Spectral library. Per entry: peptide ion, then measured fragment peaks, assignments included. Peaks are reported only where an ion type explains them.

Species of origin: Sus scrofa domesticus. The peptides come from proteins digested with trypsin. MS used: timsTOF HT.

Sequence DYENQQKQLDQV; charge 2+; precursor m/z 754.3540
244.09(0.09) = int. EN
361.17(0.15) = y3
408.13(0.12) = b3
457.23(0.14) = y4-NH3
517.73(0.10) = b8^2+
623.27(0.19) = b10-NH3^2+
631.78(0.19) = b10^2+
650.23(0.22) = b5
695.81(0.21) = b11^2+
713.40(0.19) = y6-NH3
730.40(0.43) = y6
761.27(0.19) = b6-NH3
778.30(0.17) = b6
858.46(0.32) = y7
986.52(0.14) = y8
1034.44(0.28) = b8
1130.52(0.19) = b9-NH3
1147.54(1.00) = b9
1212.56(0.15) = y10-NH3
1372.60(0.35) = b11-H2O
1375.65(0.14) = y11-NH3
1507.69(0.59) = parent
Assignment confidence: firm

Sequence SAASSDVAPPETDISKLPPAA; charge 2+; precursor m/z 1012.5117
355.19(0.35) = y4
519.21(0.02) = b6
596.37(0.03) = y6
600.26(0.10) = b7-H2O
618.28(0.26) = b7
671.30(0.14) = b8-H2O
683.41(0.05) = y7
689.31(0.29) = b8
796.51(0.03) = y8
835.41(0.03) = b17^2+
1335.71(0.28) = y13
1406.76(0.05) = y14
1556.74(0.02) = b16
1641.83(0.04) = a17
1669.84(0.10) = b17
1766.88(0.06) = b18
1865.97(0.08) = y19
2024.02(1.00) = parent
Assignment confidence: firm